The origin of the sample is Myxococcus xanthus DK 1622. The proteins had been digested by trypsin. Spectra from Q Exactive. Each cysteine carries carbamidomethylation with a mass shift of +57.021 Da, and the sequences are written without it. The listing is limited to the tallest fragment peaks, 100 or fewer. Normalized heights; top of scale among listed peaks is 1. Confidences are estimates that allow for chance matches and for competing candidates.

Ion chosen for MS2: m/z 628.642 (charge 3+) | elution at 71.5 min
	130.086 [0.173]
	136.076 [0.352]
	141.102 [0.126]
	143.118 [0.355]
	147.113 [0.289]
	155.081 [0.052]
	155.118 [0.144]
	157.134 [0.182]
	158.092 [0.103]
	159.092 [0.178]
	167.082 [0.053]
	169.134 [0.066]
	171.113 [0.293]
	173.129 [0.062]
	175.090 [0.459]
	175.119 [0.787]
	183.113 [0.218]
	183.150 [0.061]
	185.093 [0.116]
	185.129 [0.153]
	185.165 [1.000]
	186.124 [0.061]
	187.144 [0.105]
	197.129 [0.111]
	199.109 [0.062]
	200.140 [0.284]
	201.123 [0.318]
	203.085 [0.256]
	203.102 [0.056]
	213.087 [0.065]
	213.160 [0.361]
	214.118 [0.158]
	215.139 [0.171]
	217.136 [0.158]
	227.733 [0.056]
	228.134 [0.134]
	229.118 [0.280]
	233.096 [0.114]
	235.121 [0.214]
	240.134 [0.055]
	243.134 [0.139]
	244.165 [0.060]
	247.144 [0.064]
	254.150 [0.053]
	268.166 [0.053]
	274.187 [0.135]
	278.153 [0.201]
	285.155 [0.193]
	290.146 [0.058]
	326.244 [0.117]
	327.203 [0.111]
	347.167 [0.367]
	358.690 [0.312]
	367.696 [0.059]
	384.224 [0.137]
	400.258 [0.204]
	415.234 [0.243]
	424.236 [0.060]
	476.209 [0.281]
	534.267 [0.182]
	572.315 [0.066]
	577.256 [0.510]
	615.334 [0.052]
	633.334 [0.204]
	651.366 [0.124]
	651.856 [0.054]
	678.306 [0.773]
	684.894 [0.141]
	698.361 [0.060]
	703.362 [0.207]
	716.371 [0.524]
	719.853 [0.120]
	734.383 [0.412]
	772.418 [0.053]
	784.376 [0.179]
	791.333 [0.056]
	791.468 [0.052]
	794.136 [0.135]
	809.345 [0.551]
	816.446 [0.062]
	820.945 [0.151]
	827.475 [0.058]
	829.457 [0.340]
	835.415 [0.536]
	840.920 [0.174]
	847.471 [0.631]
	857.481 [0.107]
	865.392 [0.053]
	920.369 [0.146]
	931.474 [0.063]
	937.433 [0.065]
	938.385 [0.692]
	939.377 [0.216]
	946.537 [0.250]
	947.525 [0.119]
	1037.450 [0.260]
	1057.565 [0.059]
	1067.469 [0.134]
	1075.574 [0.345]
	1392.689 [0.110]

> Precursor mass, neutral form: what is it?
It is 1882.904 Da, since (m/z − 1.00728) × 3 gives that value.

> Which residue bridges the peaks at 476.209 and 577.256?
The gap comes to 101.047. The residue that fits is threonine (T), residue mass 101.048.

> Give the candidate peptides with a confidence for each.
HPGLEVTLVEMTTEGDR
Estimated probability: 99%
Alternatives: nothing close

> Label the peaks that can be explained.
175.12 [y1]; 290.15 [y2]; 347.17 [y3]; 476.21 [y4]; 577.26 [y5]; 678.31 [y6]; 809.35 [y7]; 938.39 [y8]; 1037.45 [y9]; 235.12 [b2]; 534.27 [b5]; 633.33 [b6]; 734.38 [b7]; 367.70 [b7(2+)]; 847.47 [b8]; 424.24 [b8(2+)]; 946.54 [b9]; 1075.57 [b10]; 158.09 [y1-NH3]; 791.33 [y7-H2O]; 920.37 [y8-H2O]; 716.37 [b7-H2O]; 358.69 [b7-H2O(2+)]; 829.46 [b8-H2O]; 415.23 [b8-H2O(2+)]; 1057.57 [b10-H2O]; 143.12 [internal GL-CO]; 155.08 [internal PG]; 171.11 [internal GL]; 173.13 [internal VT-CO]; 183.11 [internal VT-H2O]; 185.09 [internal TT-H2O]; 185.17 [internal LV-CO]; 187.14 [internal TL-CO]; 197.13 [internal TL-H2O]; 201.12 [internal VT]; 203.10 [internal TT]; 213.16 [internal LV]; 215.14 [internal TL]; 229.12 [internal EV]; 233.10 [internal MT]; 243.13 [internal LE]; 268.17 [internal PGL]

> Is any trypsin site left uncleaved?
None.

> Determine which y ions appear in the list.
y1, y2, y3, y4, y5, y6, y7, y8 and y9.